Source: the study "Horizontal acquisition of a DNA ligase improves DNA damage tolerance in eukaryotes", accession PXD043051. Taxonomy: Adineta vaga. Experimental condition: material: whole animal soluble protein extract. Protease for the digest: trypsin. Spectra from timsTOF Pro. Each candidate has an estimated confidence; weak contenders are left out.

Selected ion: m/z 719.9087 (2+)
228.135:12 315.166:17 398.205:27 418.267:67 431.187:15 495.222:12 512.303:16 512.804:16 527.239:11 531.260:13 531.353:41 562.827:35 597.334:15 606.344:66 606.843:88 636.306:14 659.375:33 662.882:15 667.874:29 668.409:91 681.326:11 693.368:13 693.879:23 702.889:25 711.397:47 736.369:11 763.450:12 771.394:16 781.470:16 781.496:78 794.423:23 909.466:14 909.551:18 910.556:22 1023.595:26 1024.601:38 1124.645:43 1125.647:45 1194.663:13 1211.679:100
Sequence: NLSTNQIHLSALK [0.99]
Mods: none; Chemical formula: C62H107N19O20; Calculated monoisotopic mass: 1437.7940 Da; Error: +6.2 ppm; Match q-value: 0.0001; Observed mass: 1437.803 Da; Order not fixed by the main ion series: S10-K13
Interpreted peaks:
228.135 12 b2
315.166 17 b3
398.205 27 b4-H2O
418.267 67 y4
431.187 15 int STNQ
495.222 12 ?
512.303 16 y9(2+)
512.804 16 y9(2+) M+1
527.239 11 ?
531.260 13 ?
531.353 41 y5
562.827 35 y10(2+)
597.334 15 y11-H2O(2+)
606.344 66 y11(2+)
606.843 88 y11(2+) M+1
636.306 14 ?
659.375 33 ?
662.882 15 y12(2+)
667.874 29 ?
668.409 91 y6
681.326 11 ?
693.368 13 ?
693.879 23 ?
702.889 25 ?
711.397 47 precursor-NH3(2+)
736.369 11 ?
763.450 12 ?
771.394 16 b7
781.470 16 ?
781.496 78 y7
794.423 23 ?
909.466 14 ?
909.551 18 y8
910.556 22 ?
1023.595 26 y9
1024.601 38 ?
1124.645 43 y10
1125.647 45 y10 M+1
1194.663 13 y11-NH3
1211.679 100 y11